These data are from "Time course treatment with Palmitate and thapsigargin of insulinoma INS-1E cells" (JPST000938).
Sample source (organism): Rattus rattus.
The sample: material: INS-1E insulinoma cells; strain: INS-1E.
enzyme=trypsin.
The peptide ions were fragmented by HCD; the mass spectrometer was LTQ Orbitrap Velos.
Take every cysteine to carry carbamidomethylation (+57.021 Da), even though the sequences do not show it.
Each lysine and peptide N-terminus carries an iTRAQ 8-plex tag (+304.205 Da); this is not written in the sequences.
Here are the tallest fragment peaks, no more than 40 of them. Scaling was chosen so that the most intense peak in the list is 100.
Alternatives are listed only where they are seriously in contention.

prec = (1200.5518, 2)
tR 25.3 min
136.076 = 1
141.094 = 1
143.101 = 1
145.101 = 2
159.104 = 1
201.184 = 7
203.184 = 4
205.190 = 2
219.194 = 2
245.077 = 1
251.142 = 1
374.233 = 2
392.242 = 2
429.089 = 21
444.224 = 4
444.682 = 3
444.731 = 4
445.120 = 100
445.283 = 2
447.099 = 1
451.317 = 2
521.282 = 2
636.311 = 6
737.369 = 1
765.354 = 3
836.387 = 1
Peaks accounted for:
mz,ion
451.32,y1 +K
392.24,b1 +S
521.28,b2 +E
636.31,b3 +D
765.35,b4 +E
836.39,b5 +A
136.08,immonium Y
What it could be:
1. SEDEAGCSSVDEESYK, probability 0.90
Modified residues: only the fixed ones
Elemental formula: C84[13C]14H154N24[15N]2O41S
Calculated monoisotopic mass: 2399.0896 Da
Precursor mass error: -0.2 ppm
Matched intensity: 10%
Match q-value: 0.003
Order taken from the database: G6-Y15